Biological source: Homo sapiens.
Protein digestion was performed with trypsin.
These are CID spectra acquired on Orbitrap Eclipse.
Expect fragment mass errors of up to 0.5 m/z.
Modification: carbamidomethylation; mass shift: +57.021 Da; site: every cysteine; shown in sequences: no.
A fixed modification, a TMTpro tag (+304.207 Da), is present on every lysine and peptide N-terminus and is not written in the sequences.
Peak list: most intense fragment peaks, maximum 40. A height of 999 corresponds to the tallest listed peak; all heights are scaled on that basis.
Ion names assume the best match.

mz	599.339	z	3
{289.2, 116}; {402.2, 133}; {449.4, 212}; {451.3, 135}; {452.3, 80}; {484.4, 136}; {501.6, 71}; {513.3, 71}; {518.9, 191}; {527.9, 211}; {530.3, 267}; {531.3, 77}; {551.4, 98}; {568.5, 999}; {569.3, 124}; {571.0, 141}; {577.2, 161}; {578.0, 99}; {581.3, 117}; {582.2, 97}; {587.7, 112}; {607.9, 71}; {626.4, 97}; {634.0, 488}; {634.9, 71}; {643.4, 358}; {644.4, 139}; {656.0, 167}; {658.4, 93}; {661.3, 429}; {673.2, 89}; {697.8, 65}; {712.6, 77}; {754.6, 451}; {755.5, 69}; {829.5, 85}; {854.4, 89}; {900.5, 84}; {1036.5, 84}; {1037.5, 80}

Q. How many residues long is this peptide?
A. 12 residues.

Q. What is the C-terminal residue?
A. Arginine (R)

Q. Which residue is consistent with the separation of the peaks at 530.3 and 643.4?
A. The residue matching the gap of 113.1 is leucine or isoleucine (L/I), residue mass 113.1.

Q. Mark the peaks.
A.
- y2+ +NR, 289.2
- y3+ +L, 402.2
- y4+ +Q, 530.3
- y5+ +L, 643.4
- y7+ +SV, 829.5
- b4+, 854.4
- b5++ +L, 484.4
- b6++ +S, 527.9
- b7++ +V, 577.2
- b8++ +L, 634.0
- b9++ +Q, 697.8
- b10++ +L, 754.6
- y4-NH3+, 513.3
- y5-NH3+, 626.4
- y10-H2O++, 571.0
- b6-H2O+, 1036.5
- b6-H2O++, 518.9
- b7-H2O++, 568.5
- y4+ M+1, 531.3
- y5+ M+1, 644.4

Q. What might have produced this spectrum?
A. WFTDLSVLQLNR
Conf.: almost certain

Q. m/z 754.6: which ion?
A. m/z 754.6 = b10++; the first 10 residues (WFTDLSVLQL), charge 2+.

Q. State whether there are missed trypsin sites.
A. None.